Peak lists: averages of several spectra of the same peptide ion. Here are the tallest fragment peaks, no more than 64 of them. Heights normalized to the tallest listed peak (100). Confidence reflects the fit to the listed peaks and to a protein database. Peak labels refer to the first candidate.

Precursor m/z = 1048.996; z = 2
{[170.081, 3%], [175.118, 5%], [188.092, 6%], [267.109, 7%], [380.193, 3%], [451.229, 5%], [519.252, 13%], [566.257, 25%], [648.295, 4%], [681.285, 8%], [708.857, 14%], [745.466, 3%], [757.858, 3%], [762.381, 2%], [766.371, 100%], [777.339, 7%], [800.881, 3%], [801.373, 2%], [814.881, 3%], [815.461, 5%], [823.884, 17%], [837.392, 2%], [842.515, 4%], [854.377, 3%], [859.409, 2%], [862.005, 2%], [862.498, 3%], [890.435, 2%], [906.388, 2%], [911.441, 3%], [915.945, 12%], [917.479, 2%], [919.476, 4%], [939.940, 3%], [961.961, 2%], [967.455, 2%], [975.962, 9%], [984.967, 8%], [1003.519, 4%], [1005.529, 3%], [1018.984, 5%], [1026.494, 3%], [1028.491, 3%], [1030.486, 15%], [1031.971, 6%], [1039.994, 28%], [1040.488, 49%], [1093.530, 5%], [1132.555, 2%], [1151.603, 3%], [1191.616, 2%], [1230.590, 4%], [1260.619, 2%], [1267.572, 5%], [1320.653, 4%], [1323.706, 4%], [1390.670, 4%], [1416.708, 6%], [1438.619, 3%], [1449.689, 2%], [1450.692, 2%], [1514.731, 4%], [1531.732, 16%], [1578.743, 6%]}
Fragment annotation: y(4) at 519.25; y(5) at 648.30; y(6) at 777.34; y(7) at 906.39; y(9) at 1132.56; y(11) at 1416.71; y(11)^2 at 708.86; y(12) at 1531.73; y(12)^2 at 766.37; y(13)^2 at 823.88; y(14)^2 at 859.41; y(15)^2 at 915.95; b(2) at 267.11; b(3) at 380.19; b(4) at 451.23; b(5) at 566.26; b(6) at 681.29; b(7) at 837.39; b(10) at 1191.62; b(11) at 1320.65; b(12) at 1449.69; b(13) at 1578.74; b(15)^2 at 911.44; b(16)^2 at 975.96; y(12)-NH3^2 at 757.86; y(13)-H2O^2 at 814.88; b(16)-NH3^2 at 967.46; prec-H2O^2 at 1039.99; prec-NH3^2 at 1040.49; b(12) 13C at 1450.69
First choice: HELAN[Deamidated]DRQLLEEESREQ, probability 0.99
PTMs: deamidation on N5 | Share of listed intensity explained: 73% | Backbone bonds with an ion: 13 of 16 | Species: Escherichia coli | Residues the ladder does not order: H1-E2, S14-R15

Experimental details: Sample origin: Escherichia coli. Fragmentation used: HCD.